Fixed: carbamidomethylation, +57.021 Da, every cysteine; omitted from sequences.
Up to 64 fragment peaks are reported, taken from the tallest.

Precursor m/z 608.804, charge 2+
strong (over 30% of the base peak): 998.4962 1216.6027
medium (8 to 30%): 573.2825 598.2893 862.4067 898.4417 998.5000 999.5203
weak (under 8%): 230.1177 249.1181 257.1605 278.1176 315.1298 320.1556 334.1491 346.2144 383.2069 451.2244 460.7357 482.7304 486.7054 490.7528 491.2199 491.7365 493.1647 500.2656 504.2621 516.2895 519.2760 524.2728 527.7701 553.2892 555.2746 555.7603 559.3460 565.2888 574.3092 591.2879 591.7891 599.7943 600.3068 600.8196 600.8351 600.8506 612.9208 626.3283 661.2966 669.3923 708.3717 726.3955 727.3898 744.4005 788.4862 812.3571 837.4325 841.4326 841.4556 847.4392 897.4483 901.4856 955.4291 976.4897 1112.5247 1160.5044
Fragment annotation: 1216.6027 = prec, 573.2825 = y9 2+, 598.2893 = y4, 998.5000 = y8, 897.4483 = y7, 599.7943 = prec-H2O 2+, 490.7528 = y8-H2O 2+, 726.3955 = y5, 320.1556 = b3, 708.3717 = y5-H2O, 451.2244 = y3, 491.2199 = b5
Match: AFTGNKFEFR
Reliability: 0.99
Lower-ranked matches: none
Mods: none | Chemical formula: C57H81N15O15 | Monoisotopic mass: 1215.6037 Da | Neutral mass: 1215.593 Da | Termini: one end was not made by the enzyme

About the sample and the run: Protease: trypsin.